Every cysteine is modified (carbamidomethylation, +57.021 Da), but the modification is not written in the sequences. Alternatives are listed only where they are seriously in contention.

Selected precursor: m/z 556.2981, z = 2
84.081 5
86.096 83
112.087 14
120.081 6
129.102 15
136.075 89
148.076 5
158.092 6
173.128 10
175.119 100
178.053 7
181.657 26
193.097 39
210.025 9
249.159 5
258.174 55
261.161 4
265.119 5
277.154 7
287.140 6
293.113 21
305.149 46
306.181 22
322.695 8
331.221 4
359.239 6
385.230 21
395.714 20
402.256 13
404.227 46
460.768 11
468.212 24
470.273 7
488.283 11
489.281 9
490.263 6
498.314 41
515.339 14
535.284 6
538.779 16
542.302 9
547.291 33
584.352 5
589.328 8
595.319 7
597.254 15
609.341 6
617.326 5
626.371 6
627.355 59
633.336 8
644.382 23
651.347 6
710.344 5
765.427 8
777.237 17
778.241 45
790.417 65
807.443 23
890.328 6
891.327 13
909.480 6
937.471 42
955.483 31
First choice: (+27.99)-YLYEIARR, likely, 80%
Observed mass: 1110.582 Da
Ions assigned: y1 175.119 | y2 331.221 | y3 402.256 | y4 515.339 | y4^2 258.174 | y5 644.382 | y5^2 322.695 | y6 807.443 | y6^2 404.227 | y7^2 460.768 | b2 305.149 | b3 468.212 | b4 597.254 | b5 710.344 | b7 937.471 | y1-17 158.092 | y3-17 385.230 | y4-17 498.314 | y5-18 626.371 | y5-17 627.355 | y6-17 790.417 | y6-17^2 395.714 | b2-18 287.140 | a2 277.154 | a7 909.480 | precursor-18^2 547.291 | internal YE-28 265.119 | internal YE 293.113 | internal EIAR 470.273 | Imm-L/I 86.096 | Imm-R-17 112.087 | Imm-Y 136.075

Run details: Taxonomy: Mus musculus. Sample details: material: keratinocytes; genotype: Cre-inducible TurboID-MAP3K1 transgenic. The peptides come from proteins digested with trypsin. Spectra were acquired by HCD fragmentation; the instrument was Orbitrap Eclipse.